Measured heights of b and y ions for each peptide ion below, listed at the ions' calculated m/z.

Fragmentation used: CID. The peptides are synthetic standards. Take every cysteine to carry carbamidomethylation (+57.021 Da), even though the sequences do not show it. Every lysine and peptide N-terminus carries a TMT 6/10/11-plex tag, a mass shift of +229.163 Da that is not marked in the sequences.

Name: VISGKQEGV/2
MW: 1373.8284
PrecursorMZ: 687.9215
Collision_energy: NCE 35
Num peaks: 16
329.2386 57 b1
442.3227 36 b2
472.3207 17 b5²⁺
523.8058 4 y8²⁺
529.3547 18 b3
536.3500 42 b6²⁺
586.3762 28 b4
600.8713 100 b7²⁺
629.3820 55 b8²⁺
789.4668 8 y5
846.4882 27 y6
933.5203 68 y7
943.6341 4 b5
1046.6044 85 y8
1071.6926 1 b6
1200.7352 7 b7

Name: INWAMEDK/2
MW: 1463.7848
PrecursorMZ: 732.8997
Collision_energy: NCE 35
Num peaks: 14
343.2543 27 b1
376.2757 100 y1
457.2972 28 b2
491.3027 25 y2
620.3453 19 y3
643.3765 29 b3
714.4136 35 b4
751.3857 32 y4
822.4229 44 y5
845.4541 16 b5
974.4967 26 b6
1008.5022 26 y6
1089.5237 98 b7
1122.5452 59 y7

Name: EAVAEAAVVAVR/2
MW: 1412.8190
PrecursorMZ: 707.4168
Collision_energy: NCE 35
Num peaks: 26
274.1874 1 y2
343.2214 16 y7²⁺
345.2245 9 y3
359.2128 32 b1
407.7427 1 y8²⁺
430.2499 48 b2
443.2613 1 y9²⁺
444.2929 12 y4
492.7955 2 y10²⁺
528.3140 9 y11²⁺
529.3184 43 b3
543.3613 11 y5
600.3555 45 b4
614.3984 35 y6
685.4355 100 y7
729.3980 40 b5
800.4351 21 b6
814.4781 36 y8
871.4723 43 b7
885.5153 82 y9
970.5406 41 b8
984.5837 42 y10
1055.6207 68 y11
1069.6091 70 b9
1140.6462 16 b10
1239.7146 8 b11

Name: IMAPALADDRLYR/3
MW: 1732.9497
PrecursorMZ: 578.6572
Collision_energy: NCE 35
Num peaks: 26
175.1190 11 y1
304.1874 70 y4²⁺
338.1823 7 y2
343.2543 10 b1
361.7008 100 y5²⁺
419.2143 4 y6²⁺
451.2664 14 y3
454.7329 4 y7²⁺
474.2948 11 b2
511.2749 5 y8²⁺
545.3318 47 b3
595.3198 8 y10²⁺
607.3674 5 y4
630.8384 7 y11²⁺
642.3846 15 b4
696.3586 29 y12²⁺
698.8947 7 b11²⁺
713.4218 48 b5
722.3944 7 y5
780.4263 58 b12²⁺
826.5058 11 b6
837.4213 3 y6
897.5429 4 b7
908.4584 1 y7
1012.5699 42 b8
1127.5968 12 b9

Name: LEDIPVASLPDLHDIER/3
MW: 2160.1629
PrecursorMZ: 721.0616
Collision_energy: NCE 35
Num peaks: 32
335.1694 2 y5²⁺
343.2543 2 b1
391.7114 6 y6²⁺
417.2456 5 y3
472.2969 2 b2
497.7513 41 y8²⁺
532.2725 7 y4
554.2933 6 y9²⁺
587.3238 10 b3
597.8093 7 y10²⁺
633.3279 18 y11²⁺
669.3315 10 y5
682.8621 6 y12²⁺
700.4079 66 b4
731.3884 2 y13²⁺
782.4155 10 y6
787.9305 4 y14²⁺
797.4606 2 b5
815.4561 7 b13²⁺
845.4440 4 y15²⁺
872.9696 3 b14²⁺
896.5291 10 b6
897.4424 8 y7
909.9653 3 y16²⁺
929.5116 1 b15²⁺
967.5662 8 b7
994.4952 100 y8
1054.5981 9 b8
1107.5793 3 y9
1167.6823 7 b9
1194.6113 4 y10
1265.6484 3 y11

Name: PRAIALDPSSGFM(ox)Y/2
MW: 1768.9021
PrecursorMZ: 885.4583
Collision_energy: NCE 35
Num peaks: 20
329.1166 2 y2
476.1850 3 y3
483.3241 6 b2
483.8003 2 b7²⁺
620.2385 1 y5
647.8694 3 b11²⁺
667.4453 3 b4
707.2705 3 y6
721.4037 6 b12²⁺
722.3505 5 y13²⁺
738.4824 4 b5
794.9214 15 b13²⁺
804.3232 61 y7
851.5665 7 b6
919.3502 2 y8
966.5934 100 b7
1150.6782 2 b9
1237.7102 1 b10
1294.7317 2 b11
1441.8000 3 b12

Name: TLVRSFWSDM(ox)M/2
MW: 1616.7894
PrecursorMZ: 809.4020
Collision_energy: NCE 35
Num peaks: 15
444.3019 1 b2
543.3704 2 b3
560.3292 3 b7²⁺
603.8453 2 b8²⁺
644.2966 8 y10²⁺
661.3588 100 b9²⁺
685.2320 2 y5
699.4715 2 b4
734.8765 11 b10²⁺
786.5035 4 b5
933.5719 2 b6
1075.4336 1 y8
1119.6512 3 b7
1206.6832 1 b8
1321.7102 1 b9

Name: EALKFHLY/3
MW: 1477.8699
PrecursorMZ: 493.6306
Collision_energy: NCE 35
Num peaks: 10
182.0812 5 y1
295.1652 15 y2
359.2128 3 b1
432.2242 5 y3
450.7996 20 b4²⁺
524.3338 72 b5²⁺
525.3209 43 y6²⁺
579.2925 17 y4
592.8632 100 b6²⁺
649.4053 8 b7²⁺

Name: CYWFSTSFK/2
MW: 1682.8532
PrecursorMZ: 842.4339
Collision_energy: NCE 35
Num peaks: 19
376.2757 40 y1
390.2009 50 b1
473.2658 5 y6²⁺
523.3442 31 y2
553.2642 54 b2
566.3054 1 y7²⁺
610.3762 41 y3
647.8371 2 y8²⁺
711.4238 79 y4
739.3435 65 b3
798.4559 100 y5
886.4119 54 b4
945.5243 98 y6
973.4440 31 b5
1074.4916 16 b6
1131.6036 73 y7
1161.5237 15 b7
1294.6670 47 y8
1308.5920 10 b8

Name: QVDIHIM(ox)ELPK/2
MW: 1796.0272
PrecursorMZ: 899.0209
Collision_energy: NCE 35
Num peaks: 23
358.2288 9 b1
376.2757 32 y1
457.2972 9 b2
473.3285 100 y2
572.3242 79 b3
586.4125 21 y3
670.8759 6 y9²⁺
685.4082 35 b4
711.3867 9 b10²⁺
715.4551 12 y4
720.4101 9 y10²⁺
822.4671 35 b5
862.4905 35 y5
935.5512 29 b6
975.5746 18 y6
1082.5865 12 b7
1112.6335 26 y7
1211.6292 24 b8
1225.7177 35 y8
1324.7133 62 b9
1340.7445 9 y9
1421.7660 12 b10
1439.8130 12 y10

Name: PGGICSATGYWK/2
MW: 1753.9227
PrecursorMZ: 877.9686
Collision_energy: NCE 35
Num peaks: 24
376.2757 100 y1
384.2444 11 b2
441.2659 24 b3
554.3500 22 b4
562.3550 71 y2
601.2973 14 y8²⁺
657.8394 11 y9²⁺
686.3500 10 y10²⁺
714.3806 19 b5
714.8608 6 y11²⁺
725.4184 15 y3
782.4398 37 y4
801.4127 22 b6
883.4875 13 y5
954.5247 17 y6
973.4974 20 b8
1030.5189 19 b9
1041.5566 29 y7
1193.5823 59 b10
1201.5873 46 y8
1314.6714 10 y9
1371.6929 11 y10
1379.6615 35 b11
1428.7144 8 y11

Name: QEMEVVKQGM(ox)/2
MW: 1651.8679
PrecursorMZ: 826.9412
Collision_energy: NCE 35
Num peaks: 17
358.2288 16 b1
487.2714 39 b2
618.3119 19 b3
651.8782 94 b7²⁺
708.3912 32 y4
715.9075 100 b8²⁺
744.4183 100 b9²⁺
747.3544 48 b4
807.4596 23 y5
846.4229 39 b5
906.5280 16 y6
945.4913 52 b6
1035.5706 13 y7
1166.6111 26 y8
1295.6537 16 y9
1302.7491 6 b7
1430.8077 6 b8

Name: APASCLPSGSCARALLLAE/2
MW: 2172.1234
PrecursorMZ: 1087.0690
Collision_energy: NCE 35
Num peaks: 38
398.2601 3 b2
445.2657 1 y4
469.2972 8 b3
508.7815 2 y9²⁺
556.3292 8 b4
558.3497 1 y5
716.3599 27 b5
729.3927 2 y14²⁺
772.8792 9 b13²⁺
785.4880 7 y7
808.3978 10 b14²⁺
809.4080 4 y15²⁺
829.4440 51 b6
852.9240 2 y16²⁺
856.5251 8 y8
864.9398 20 b15²⁺
888.4426 1 y17²⁺
921.4818 31 b16²⁺
926.4967 4 b7
936.9689 25 y18²⁺
978.0239 48 b17²⁺
1013.5287 48 b8
1016.5557 7 y9
1070.5502 12 b9
1103.5878 4 y10
1157.5823 6 b10
1160.6093 8 y11
1247.6412 6 y12
1317.6129 4 b11
1344.6940 100 y13
1388.6500 3 b12
1457.7781 19 y14
1544.7511 2 b13
1617.8087 10 y15
1704.8407 13 y16
1728.8723 2 b15
1775.8778 3 y17
1872.9307 77 y18

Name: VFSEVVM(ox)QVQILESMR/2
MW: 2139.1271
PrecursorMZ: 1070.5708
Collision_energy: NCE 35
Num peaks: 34
329.2386 20 b1
393.1915 29 y3
476.3070 26 b2
488.2682 2 y8²⁺
522.2341 27 y4
552.2975 2 y9²⁺
563.3391 25 b3
635.3181 46 y5
675.3494 12 y11²⁺
692.3817 83 b4
724.8836 3 y12²⁺
748.4022 28 y6
789.4049 6 y13²⁺
791.4501 96 b5
832.9210 4 y14²⁺
876.4608 54 y7
890.5185 100 b6
906.4551 7 y15²⁺
975.5292 42 y8
1103.5878 38 y9
1165.6124 22 b8
1250.6232 47 y10
1264.6809 37 b9
1349.6915 42 y11
1392.7395 22 b10
1448.7600 25 y12
1505.8235 34 b11
1577.8026 14 y13
1618.9076 16 b12
1664.8346 19 y14
1747.9502 51 b13
1811.9031 35 y15
1834.9822 2 b14
1966.0227 4 b15